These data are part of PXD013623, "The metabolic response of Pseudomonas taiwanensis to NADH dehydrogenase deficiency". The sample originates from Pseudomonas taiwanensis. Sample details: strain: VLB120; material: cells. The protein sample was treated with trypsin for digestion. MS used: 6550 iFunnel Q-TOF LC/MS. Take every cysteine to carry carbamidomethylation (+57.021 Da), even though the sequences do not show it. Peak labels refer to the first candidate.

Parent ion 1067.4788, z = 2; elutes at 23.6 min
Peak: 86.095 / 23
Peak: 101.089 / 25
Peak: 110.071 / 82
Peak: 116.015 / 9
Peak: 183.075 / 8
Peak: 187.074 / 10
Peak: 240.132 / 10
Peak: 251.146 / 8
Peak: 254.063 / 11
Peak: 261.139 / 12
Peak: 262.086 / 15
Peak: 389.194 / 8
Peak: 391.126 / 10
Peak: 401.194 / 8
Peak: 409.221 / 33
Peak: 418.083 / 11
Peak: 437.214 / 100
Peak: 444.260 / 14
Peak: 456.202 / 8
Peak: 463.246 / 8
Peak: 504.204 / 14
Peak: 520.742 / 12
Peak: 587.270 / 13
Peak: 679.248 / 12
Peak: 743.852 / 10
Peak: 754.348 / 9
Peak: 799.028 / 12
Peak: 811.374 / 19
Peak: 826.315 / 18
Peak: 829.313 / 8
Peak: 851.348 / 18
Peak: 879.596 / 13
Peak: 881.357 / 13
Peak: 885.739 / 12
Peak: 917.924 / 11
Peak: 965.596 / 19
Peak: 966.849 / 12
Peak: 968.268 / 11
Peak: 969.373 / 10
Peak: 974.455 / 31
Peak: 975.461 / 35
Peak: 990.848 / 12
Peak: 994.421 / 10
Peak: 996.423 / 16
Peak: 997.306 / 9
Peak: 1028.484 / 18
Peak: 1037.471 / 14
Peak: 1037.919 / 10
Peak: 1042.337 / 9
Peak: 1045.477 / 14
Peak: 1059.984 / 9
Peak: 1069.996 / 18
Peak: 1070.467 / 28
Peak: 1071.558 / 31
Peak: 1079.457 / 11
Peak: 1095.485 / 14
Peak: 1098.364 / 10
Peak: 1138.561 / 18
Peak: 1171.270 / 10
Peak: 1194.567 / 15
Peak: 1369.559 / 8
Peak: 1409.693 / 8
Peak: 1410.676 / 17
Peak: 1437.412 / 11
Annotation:
m/z 826.315: y7
m/z 996.423: y9
m/z 1095.485: y10
m/z 1194.567: y11
m/z 743.852: y13^2+
m/z 917.924: y16^2+
m/z 974.455: y17^2+
m/z 187.074: b2
m/z 437.214: b4
m/z 811.374: b7
m/z 1138.561: b10
m/z 1409.693: b13
m/z 994.421: b18^2+
m/z 409.221: a4
m/z 86.095: imm. L/I
m/z 110.071: imm. H
Peptide: EGIHPNYEVVAVTCSCGNK - 55%; ADIHPNYEVVAVTCSCGNK - 35%
The evidence is split between these peptides.